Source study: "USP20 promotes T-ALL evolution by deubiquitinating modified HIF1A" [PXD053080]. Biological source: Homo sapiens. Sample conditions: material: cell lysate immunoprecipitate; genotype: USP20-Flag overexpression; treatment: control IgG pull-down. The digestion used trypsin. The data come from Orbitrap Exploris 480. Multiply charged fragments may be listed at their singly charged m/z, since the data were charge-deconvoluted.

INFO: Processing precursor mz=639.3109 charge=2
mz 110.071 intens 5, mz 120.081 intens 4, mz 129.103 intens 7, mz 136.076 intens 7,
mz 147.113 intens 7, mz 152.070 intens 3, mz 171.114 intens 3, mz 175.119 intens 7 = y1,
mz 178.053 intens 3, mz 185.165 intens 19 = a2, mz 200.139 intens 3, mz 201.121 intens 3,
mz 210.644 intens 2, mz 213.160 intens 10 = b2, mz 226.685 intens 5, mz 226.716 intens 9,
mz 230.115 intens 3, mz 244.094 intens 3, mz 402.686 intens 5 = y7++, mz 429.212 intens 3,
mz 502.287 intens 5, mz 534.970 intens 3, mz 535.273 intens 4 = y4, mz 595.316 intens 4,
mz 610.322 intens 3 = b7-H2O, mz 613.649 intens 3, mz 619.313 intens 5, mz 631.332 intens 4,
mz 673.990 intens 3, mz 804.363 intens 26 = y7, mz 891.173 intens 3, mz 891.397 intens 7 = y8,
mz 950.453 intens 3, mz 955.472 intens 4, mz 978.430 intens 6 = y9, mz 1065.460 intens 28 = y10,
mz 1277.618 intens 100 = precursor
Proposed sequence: VLSSSPGDSC(cam)LR (0.99)
Elemental formula: C51H88N16O20S | Precursor mass error: -0.7 ppm | Intensity explained: 68% | Bond coverage: 6 of 11 | Protein match: Pumilio homolog 1 (PUM1, Q14671) | Protein positions: 225-236 | Species: Homo sapiens